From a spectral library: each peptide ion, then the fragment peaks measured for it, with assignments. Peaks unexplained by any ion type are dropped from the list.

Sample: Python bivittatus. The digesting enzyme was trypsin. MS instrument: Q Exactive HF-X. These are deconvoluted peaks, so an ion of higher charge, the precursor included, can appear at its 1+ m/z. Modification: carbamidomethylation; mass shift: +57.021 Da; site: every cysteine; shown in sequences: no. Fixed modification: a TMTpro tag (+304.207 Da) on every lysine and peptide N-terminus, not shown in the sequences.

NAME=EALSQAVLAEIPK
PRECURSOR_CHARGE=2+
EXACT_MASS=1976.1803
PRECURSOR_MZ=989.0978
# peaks
(305.215, 10) whole tag
(314.171, 1) internal LAE
(406.263, 2) a1
(434.257, 14) b1
(451.320, 15) y1
(477.299, 2) a2
(505.294, 14) b2
(548.373, 100) y2
(590.384, 2) a3
(618.379, 19) b3
(661.458, 13) y3
(677.415, 1) a4
(687.401, 2) b4-H2O
(705.410, 8) b4
(772.490, 2) y4-H2O
(790.500, 6) y4
(805.476, 2) a5
(815.458, 4) b5-H2O
(833.469, 15) b5
(861.537, 10) y5
(876.511, 2) a6
(904.506, 39) b6
(974.622, 7) y6
(1003.575, 41) b7
(1073.688, 4) y7
(1116.660, 26) b8
(1144.728, 3) y8
(1187.697, 15) b9
(1316.739, 24) b10
(1359.818, 2) y10
(1401.829, 2) a11
(1429.823, 13) b11
(1977.191, 26) p
Confidence: very high

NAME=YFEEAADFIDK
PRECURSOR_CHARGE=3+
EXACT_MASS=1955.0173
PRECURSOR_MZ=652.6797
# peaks
(115.087, 2) internal AA-CO
(120.081, 78) imm F
(136.076, 2) imm Y
(143.081, 5) internal AA
(187.071, 3) internal AD
(235.108, 8) internal DF-CO
(241.082, 3) internal EE-H2O
(258.108, 10) internal AAD
(259.092, 7) internal EE
(263.103, 4) internal DF
(277.118, 4) internal FE
(305.214, 11) whole tag
(387.150, 3) internal EAAD
(440.282, 3) a1
(451.320, 47) y1
(468.277, 28) b1
(566.347, 100) y2
(587.352, 2) a2
(615.346, 33) b2
(679.431, 36) y3
(716.393, 2) a3
(744.388, 66) b3
(826.499, 4) y4
(845.434, 5) a4
(855.420, 5) b4-H2O
(873.431, 99) b4
(941.527, 7) y5
(944.468, 22) b5
(1015.504, 9) b6
(1130.532, 68) b7
(1277.599, 5) b8
Confidence: very high

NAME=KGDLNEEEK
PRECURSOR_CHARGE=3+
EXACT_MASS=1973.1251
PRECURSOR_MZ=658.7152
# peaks
(305.214, 21) whole tag
(369.261, 4) b1++
(451.320, 25) y1
(580.362, 15) y2
(709.405, 12) y3
(838.448, 8) y4
(909.564, 46) b3
(952.490, 9) y5
(1022.648, 6) b4
(1065.575, 16) y6
(1136.690, 11) b5
(1237.627, 13) y8
(1237.738, 5) a6
(1265.732, 14) b6
(1394.775, 14) b7
(1523.818, 11) b8
(1974.129, 100) p
Confidence: very high

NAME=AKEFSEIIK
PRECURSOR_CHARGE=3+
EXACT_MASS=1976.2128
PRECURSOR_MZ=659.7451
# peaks
(120.081, 13) imm F
(305.214, 49) whole tag
(376.251, 21) b1
(451.320, 99) y1
(564.404, 48) y2
(677.488, 23) y3
(806.535, 11) y4
(893.562, 18) y5
(937.596, 26) b3
(1040.631, 14) y6
(1056.671, 8) a4
(1084.666, 22) b4
(1169.672, 8) y7
(1171.697, 12) b5
(1272.746, 17) a6
(1282.724, 8) b6-H2O
(1300.740, 100) b6
(1385.832, 26) a7
(1413.824, 67) b7
(1526.907, 36) b8
(1601.976, 11) y8
Confidence: very high

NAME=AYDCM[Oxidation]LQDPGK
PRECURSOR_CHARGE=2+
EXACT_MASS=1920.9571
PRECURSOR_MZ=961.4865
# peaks
(305.215, 16) whole tag
(348.257, 5) a1
(376.251, 18) b1
(451.320, 20) y1
(508.341, 4) y2
(511.320, 3) a2
(539.315, 8) b2
(605.394, 100) y3
(654.342, 17) b3
(720.422, 10) y4
(814.372, 4) b4
(831.451, 2) y5-NH3
(848.479, 4) y5
(897.407, 4) b5-CH4SO
(929.482, 2) p-CH4SO++
(1010.492, 6) b6-CH4SO
(1074.492, 3) b6
(1138.554, 7) b7-CH4SO
(1202.549, 3) b7
(1253.579, 43) b8-CH4SO
(1317.578, 15) b8
Confidence: very high